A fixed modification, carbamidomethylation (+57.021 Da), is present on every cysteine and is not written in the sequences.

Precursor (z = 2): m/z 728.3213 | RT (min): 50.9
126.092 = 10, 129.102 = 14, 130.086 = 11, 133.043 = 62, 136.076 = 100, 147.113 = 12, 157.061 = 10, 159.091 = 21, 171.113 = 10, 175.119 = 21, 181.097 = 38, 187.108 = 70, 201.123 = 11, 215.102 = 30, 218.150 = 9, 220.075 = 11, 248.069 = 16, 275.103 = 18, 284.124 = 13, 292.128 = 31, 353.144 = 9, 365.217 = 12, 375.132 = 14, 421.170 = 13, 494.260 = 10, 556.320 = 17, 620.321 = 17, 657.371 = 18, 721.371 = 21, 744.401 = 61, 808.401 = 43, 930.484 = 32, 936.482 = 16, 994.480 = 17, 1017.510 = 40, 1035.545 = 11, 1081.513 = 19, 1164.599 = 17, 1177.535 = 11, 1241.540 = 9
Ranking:
- DVCSWSTGM[Oxidation]QLR [almost certain, 99%]
Modified residues: oxidation on M9; Formula: C59H94N18O21S2; Calculated mass: 1454.6282 Da; Mass error: -0.1 ppm; Backbone bonds with an ion: 7 of 11; Protein match: Unconventional myosin-Vb (MYO5B, Q9ULV0); Order taken from the database: D1-V2, G8-L11
Ions assigned: y1 (175.119), y5 (620.321), y6 (721.371), y7 (808.401), y8 (994.480), y9 (1081.513), y10 (1241.540), b2 (215.102), b3 (375.132), y5-64 (556.320), y6-64 (657.371), y7-64 (744.401), y8-64 (930.484), y9-64 (1017.510), a2 (187.108), imm C(cam) (133.043), imm W (159.091)
Looks chimeric with: YQEVTNNLEFAK (2+, m/z 728.36): y1 (147.113), y2 (218.150), b2 (292.128), y3 (365.217), b3 (421.170), y4 (494.260), y8 (936.482), y9 (1035.545), y10 (1164.599)

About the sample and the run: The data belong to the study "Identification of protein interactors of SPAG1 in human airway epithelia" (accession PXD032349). The sample is from Homo sapiens. The enzyme used for digestion was trypsin. Spectra were recorded on Q Exactive HF using HCD fragmentation.